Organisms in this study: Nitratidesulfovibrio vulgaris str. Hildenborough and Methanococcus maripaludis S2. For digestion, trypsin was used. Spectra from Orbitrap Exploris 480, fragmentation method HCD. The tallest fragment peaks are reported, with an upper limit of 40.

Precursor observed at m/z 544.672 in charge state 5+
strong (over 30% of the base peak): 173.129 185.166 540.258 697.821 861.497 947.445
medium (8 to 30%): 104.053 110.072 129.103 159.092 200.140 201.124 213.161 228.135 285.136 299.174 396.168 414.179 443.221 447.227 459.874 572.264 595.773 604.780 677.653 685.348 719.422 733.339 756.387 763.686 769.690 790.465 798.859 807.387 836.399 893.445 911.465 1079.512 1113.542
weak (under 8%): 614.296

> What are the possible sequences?
VISLEFHPTVMAWEGEHAIEHMR
Chance of being right: 0.99

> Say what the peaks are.
mz,ion
173.129,int. IS-28
185.166,a(2)
947.445,y(16)^2
697.821,y(11)^2
540.258,y(9)^2
110.072,Imm-H
604.780,y(10)^2
159.092,Imm-W
414.179,int. EFH
733.339,y(12)^2
769.690,y(19)^3
201.124,int. IS
213.161,b(2)
756.387,y(6)
447.227,y(7)^2
685.348,y(5)
798.859,y(13)^2
572.264,y(4)
893.445,y(7)
104.053,Imm-M
595.773,y(10)-18^2
677.653,y(17)^3
836.399,y(21)^3
807.387,y(20)^3
1079.512,y(9)
285.136,int. FH
443.221,y(3)
396.168,int. EFH-18
Apparently also in the isolation window: NLAANFLGIR (2+), giving b(2) 228.135, b(3) 299.174, y(6) 719.422, y(7) 790.465, y(8) 861.497